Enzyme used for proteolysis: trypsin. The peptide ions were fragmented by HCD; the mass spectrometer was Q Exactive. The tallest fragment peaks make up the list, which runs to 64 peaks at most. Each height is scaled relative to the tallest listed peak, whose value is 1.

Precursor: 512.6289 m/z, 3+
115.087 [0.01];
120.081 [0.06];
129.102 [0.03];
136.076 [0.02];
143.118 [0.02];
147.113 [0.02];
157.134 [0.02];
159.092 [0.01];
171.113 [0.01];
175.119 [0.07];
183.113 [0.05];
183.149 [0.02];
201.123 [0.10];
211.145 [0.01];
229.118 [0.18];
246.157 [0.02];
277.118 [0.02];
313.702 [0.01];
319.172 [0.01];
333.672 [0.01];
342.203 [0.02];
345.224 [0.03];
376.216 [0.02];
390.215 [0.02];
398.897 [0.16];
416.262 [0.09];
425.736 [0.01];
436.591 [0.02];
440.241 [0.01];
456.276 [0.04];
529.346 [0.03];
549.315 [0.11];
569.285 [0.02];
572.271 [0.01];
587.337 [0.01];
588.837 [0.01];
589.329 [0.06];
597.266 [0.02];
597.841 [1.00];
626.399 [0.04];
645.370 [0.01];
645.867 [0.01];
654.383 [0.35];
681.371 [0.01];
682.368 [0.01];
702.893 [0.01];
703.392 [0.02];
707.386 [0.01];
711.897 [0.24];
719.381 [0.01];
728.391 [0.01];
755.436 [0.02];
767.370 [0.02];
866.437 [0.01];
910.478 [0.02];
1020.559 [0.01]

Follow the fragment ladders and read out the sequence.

Charge 3+ and m/z 512.6289 put the neutral mass of the precursor at 1534.865 Da.

y ions in order from the C-terminus, measured from water plus a proton (19.018):
y1 175.119: +156.101 = R
y2 246.157: +71.038 = A
y3 345.224: +99.067 = V
y4 416.262: +71.038 = A
y5 529.346: +113.084 = L/I
y6 626.399: +97.053 = P
y7 755.436: +129.037 = E
Last y ion to whole peptide (MH+): 780.44 = an unread stretch

b series, reading in from the N-terminus, initial value a proton (1.007):
b2 229.118: +228.111 = a gap that fits D + L/I, or E + V, or M + P (order open)
b3 342.203: +113.085 = L/I
b(n) 910.478: +568.275 = an unread stretch

Given the precursor mass, the b ion at 342.203 and the y ion at 755.436 break bonds that are 439.24 apart: an unread stretch

Putting the steps together: {228.111}L{439.24}EPLAVAR. This is not a full sequence. L = Leu or Ile.

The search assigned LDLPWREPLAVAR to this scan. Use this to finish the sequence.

- LD: calculated 228.111, observed 228.111
- PWR: calculated 439.233, observed 439.24
Its calculated mass is 1534.862 Da, and the precursor gives 1534.865.

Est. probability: 0.99
Assignments: 143.118 is int. AV-CO; 159.092 is W immonium; 171.113 is int. AV; 175.119 is y1; 183.149 is int. LP-CO; 201.123 is a2; 211.145 is int. LP; 229.118 is b2; 246.157 is y2; 313.702 is y6++; 342.203 is b3; 345.224 is y3; 398.897 is y10+++; 416.262 is y4; 436.591 is y11+++; 440.241 is int. PWR; 456.276 is y8++; 529.346 is y5; 549.315 is y9++; 569.285 is int. PWRE; 588.837 is y10-H2O++; 589.329 is y10-NH3++; 597.841 is y10++; 626.399 is y6; 645.867 is b11++; 654.383 is y11++; 702.893 is y12-H2O++; 703.392 is y12-H2O++ isotope; 711.897 is y12++; 755.436 is y7; 910.478 is b7